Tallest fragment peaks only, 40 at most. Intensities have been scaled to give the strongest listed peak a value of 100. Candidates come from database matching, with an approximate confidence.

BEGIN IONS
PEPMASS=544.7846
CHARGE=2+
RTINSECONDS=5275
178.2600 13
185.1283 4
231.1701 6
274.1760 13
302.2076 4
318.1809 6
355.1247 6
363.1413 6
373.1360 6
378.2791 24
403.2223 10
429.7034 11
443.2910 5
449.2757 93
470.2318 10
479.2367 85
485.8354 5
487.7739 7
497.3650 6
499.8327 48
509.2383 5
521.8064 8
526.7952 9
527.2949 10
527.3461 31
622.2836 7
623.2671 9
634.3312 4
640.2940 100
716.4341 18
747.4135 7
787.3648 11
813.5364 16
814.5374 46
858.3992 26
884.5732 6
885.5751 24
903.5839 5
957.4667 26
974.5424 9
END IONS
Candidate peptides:
1) EENPGIFAVL 99%
Mods: none
Chemical formula: C50H77N11O16
Calculated monoisotopic mass: 1087.5550 Da
Precursor error: -0.3 ppm
Explained intensity: 43%
Neutral mass: 1087.555 Da
Residues the ladder does not order: E1-N3, P4-I6
Explained peaks:
m/z 231.1701: y2
m/z 302.2076: y3
m/z 318.1809: int. GIF
m/z 355.1247: b3-H2O
m/z 373.1360: b3
m/z 449.2757: y4
m/z 622.2836: b6-H2O
m/z 623.2671: b6-NH3
m/z 640.2940: b6
m/z 716.4341: y7
m/z 787.3648: b7
m/z 858.3992: b8
m/z 957.4667: b9

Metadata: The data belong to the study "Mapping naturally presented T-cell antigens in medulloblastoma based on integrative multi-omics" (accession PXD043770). The biological source of the sample is Homo sapiens. Recorded for this sample: material: brain tumor tissue; clinical group: medulloblastoma; extract: HLA class I immunoprecipitation (W6/32). Was there a digestion step? No, the peptides were measured without protease treatment. The spectra come from Orbitrap Fusion Lumos, and fragmentation was by CID.